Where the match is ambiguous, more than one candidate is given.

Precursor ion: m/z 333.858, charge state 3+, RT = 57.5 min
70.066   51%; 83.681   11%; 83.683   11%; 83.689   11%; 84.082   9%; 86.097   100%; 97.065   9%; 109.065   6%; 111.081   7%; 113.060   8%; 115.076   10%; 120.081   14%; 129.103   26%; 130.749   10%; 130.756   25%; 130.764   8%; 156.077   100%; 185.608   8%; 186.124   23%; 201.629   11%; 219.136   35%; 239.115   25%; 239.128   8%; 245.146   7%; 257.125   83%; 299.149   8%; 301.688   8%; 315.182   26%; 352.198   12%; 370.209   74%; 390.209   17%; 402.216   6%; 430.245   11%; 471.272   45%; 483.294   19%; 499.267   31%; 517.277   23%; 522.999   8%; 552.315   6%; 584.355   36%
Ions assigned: y1 = 156.08 | y2 = 257.13 | y3 = 370.21 | y3 2+ = 185.61 | y4 = 483.29 | b2 = 186.12 | b4 = 430.25 | b5 = 517.28 | y2-H2O = 239.12 | y3-H2O = 352.20 | y5-H2O = 552.32 | b3-H2O = 315.18 | b5-H2O = 499.27 | P immonium = 70.07 | K-NH3 immonium = 84.08 | L/I immonium = 86.10 | F immonium = 120.08
Peptide matches:
1. GKFPSLLTH (confidence 0.99)
Mods: none
Molecular formula: C47H74N12O12
Share of listed intensity explained: 65%
Bonds covered: 6 of 8
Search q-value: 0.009
Protein match: Large ribosomal subunit protein uL1 (RPL10A, P62906)
Taxon: Homo sapiens
Neutral mass: 998.552 Da

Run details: The specimen is from Homo sapiens. Digestion protocol: none (no protease). Measurements were performed with Q Exactive HF as the instrument.